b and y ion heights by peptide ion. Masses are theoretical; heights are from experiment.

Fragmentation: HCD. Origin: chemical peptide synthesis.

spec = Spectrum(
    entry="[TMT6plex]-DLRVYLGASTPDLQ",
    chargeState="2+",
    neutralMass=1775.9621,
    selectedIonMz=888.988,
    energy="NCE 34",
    moz=np.array([147.076, 260.160, 345.197, 458.281, 472.240, 523.813, 559.332, 573.288, 602.848, 614.382, 653.372, 759.412, 815.954, 876.514, 989.598, 1046.620, 1117.657, 1204.689, 1305.736, 1432.779, 1517.816]),
    h=np.array([160, 130, 150, 10, 230, 20, 50, 20, 100, 30, 160, 1000, 130, 20, 20, 20, 30, 30, 90, 40, 70]),
    ion=["y1", "y2", "b1", "b2", "y4", "b7^2+", "b8^2+", "y5", "b9^2+", "b3", "b10^2+", "b12^2+", "b13^2+", "b5", "b6", "b7", "b8", "b9", "b10", "y13", "b12"]
)

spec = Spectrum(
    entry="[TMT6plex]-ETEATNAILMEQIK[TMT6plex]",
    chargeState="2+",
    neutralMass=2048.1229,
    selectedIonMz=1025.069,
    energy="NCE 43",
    moz=np.array([359.213, 376.276, 460.260, 489.360, 589.303, 617.418, 660.340, 746.461, 761.388, 875.431, 946.468, 990.586, 1059.552, 1172.636]),
    h=np.array([760, 1000, 340, 270, 800, 170, 470, 110, 370, 630, 620, 60, 190, 50]),
    ion=["b1", "y1", "b2", "y2", "b3", "y3", "b4", "y4", "b5", "b6", "b7", "y6", "b8", "b9"]
)

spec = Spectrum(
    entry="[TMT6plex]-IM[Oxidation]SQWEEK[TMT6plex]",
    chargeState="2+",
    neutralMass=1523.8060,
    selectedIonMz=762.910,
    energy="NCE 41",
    moz=np.array([343.254, 376.276, 490.290, 505.318, 577.322, 634.361, 705.380, 820.440, 891.460, 948.499, 1020.502, 1035.531]),
    h=np.array([1000, 900, 110, 740, 50, 530, 70, 500, 30, 240, 10, 250]),
    ion=["b1", "y1", "b2", "y2", "b3", "y3", "b4", "y4", "b5", "y5", "b6", "y6"]
)

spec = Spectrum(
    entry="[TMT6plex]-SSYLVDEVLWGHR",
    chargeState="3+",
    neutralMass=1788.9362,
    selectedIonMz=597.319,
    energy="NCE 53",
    moz=np.array([175.119, 312.178, 317.202, 369.199, 404.234, 555.279, 567.298, 668.363, 680.382, 767.431, 779.450, 894.477]),
    h=np.array([490, 70, 390, 180, 920, 200, 1000, 120, 400, 40, 70, 220]),
    ion=["y1", "y2", "b1", "y3", "b2", "y4", "b3", "y5", "b4", "y6", "b5", "b6"]
)

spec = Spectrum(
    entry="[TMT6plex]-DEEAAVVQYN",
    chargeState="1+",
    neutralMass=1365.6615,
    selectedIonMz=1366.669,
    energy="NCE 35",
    moz=np.array([133.061, 296.124, 345.197, 474.240, 603.282, 674.319, 745.357, 844.425, 943.493, 1071.552, 1234.615]),
    h=np.array([20, 20, 120, 130, 310, 470, 1000, 640, 250, 100, 20]),
    ion=["y1", "y2", "b1", "b2", "b3", "b4", "b5", "b6", "b7", "b8", "b9"]
)

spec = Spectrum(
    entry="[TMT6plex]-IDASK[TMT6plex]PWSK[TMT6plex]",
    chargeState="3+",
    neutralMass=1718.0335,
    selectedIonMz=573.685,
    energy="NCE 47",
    moz=np.array([343.254, 373.724, 376.276, 458.281, 463.308, 487.308, 529.318, 535.834, 552.352, 595.869, 616.350, 628.874, 631.387, 649.387, 688.901, 746.440, 973.608]),
    h=np.array([360, 10, 490, 1000, 640, 130, 280, 10, 30, 40, 240, 10, 140, 180, 40, 850, 10]),
    ion=["b1", "y4^2+", "y1", "b2", "y2", "b5^2+", "b3", "b6^2+", "y5^2+", "y6^2+", "b4", "b7^2+", "y7^2+", "y3", "y8^2+", "y4", "b5"]
)

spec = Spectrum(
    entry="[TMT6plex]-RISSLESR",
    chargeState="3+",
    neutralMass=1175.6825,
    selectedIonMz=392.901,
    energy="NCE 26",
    moz=np.array([175.119, 193.639, 250.181, 252.642, 262.151, 293.697, 337.213, 391.194, 393.755, 458.277, 501.793, 504.278, 591.310, 678.342, 791.426]),
    h=np.array([170, 80, 20, 30, 660, 40, 60, 250, 120, 1000, 140, 150, 120, 70, 30]),
    ion=["y1", "b1^2+", "b2^2+", "y4^2+", "y2", "b3^2+", "b4^2+", "y3", "b5^2+", "b6^2+", "b7^2+", "y4", "y5", "y6", "y7"]
)

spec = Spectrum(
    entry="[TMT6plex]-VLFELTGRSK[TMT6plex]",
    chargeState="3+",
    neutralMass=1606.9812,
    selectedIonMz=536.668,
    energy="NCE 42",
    moz=np.array([310.208, 329.239, 338.719, 376.276, 389.243, 442.323, 445.785, 463.308, 510.306, 573.348, 583.840, 589.391, 616.864, 640.382, 676.430, 718.434, 777.478, 831.518, 890.562, 932.565, 989.587, 1019.605, 1166.673, 1279.757]),
    h=np.array([40, 730, 120, 320, 80, 700, 630, 740, 90, 130, 190, 510, 30, 540, 50, 1000, 70, 140, 50, 20, 30, 50, 60, 50]),
    ion=["y3^2+", "b1", "y4^2+", "y1", "y5^2+", "b2", "y6^2+", "y2", "y7^2+", "b8^2+", "y8^2+", "b3", "b9^2+", "y9^2+", "y4", "b4", "y5", "b5", "y6", "b6", "b7", "y7", "y8", "y9"]
)

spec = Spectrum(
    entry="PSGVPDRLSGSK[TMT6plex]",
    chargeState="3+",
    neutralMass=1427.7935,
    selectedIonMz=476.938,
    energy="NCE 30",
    moz=np.array([185.092, 242.114, 341.182, 376.276, 438.777, 455.243, 496.290, 520.329, 544.817, 594.351, 607.361, 622.862, 666.378, 720.445]),
    h=np.array([90, 100, 60, 50, 100, 10, 10, 20, 800, 80, 30, 500, 1000, 20]),
    ion=["b2", "b3", "b4", "y1", "y6^2+", "b9^2+", "y7^2+", "y3", "y8^2+", "y9^2+", "y4", "y10^2+", "y11^2+", "y5"]
)

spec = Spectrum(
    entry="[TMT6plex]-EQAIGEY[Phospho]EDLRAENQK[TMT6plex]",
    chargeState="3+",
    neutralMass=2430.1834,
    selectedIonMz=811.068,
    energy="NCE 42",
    moz=np.array([359.213, 376.276, 487.271, 487.783, 504.334, 544.325, 558.308, 601.838, 618.377, 666.359, 671.393, 728.414, 747.420, 787.874, 807.374, 818.457, 857.457, 880.906, 937.448, 972.967, 1028.465, 1087.642, 1100.486, 1229.529, 1344.556]),
    h=np.array([470, 240, 510, 60, 120, 1000, 590, 60, 170, 10, 270, 90, 90, 10, 20, 180, 150, 30, 10, 10, 20, 40, 20, 20, 80]),
    ion=["b1", "y1", "b2", "y6^2+", "y2", "y7^2+", "b3", "y8^2+", "y3", "y9^2+", "b4", "b5", "y4", "y10^2+", "b11^2+", "y5", "b6", "y12^2+", "y13^2+", "y14^2+", "b15^2+", "y7", "b7", "b8", "b9"]
)

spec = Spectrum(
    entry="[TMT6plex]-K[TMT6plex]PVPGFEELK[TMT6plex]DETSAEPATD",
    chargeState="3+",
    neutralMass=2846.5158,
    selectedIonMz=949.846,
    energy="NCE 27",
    moz=np.array([235.092, 294.218, 306.130, 392.278, 403.182, 532.225, 542.850, 587.428, 607.371, 671.892, 728.434, 783.549, 907.063, 964.577, 1029.098, 1079.622, 1123.138, 1158.656, 1223.178, 1307.223]),
    h=np.array([300, 30, 50, 100, 1000, 60, 20, 140, 30, 50, 30, 70, 50, 60, 40, 50, 50, 110, 540, 30]),
    ion=["y2", "b1^2+", "y3", "b3^2+", "y4", "y5", "b6^2+", "b1", "b7^2+", "b8^2+", "b9^2+", "b3", "b10^2+", "b11^2+", "b12^2+", "b13^2+", "b14^2+", "b15^2+", "b16^2+", "b18^2+"]
)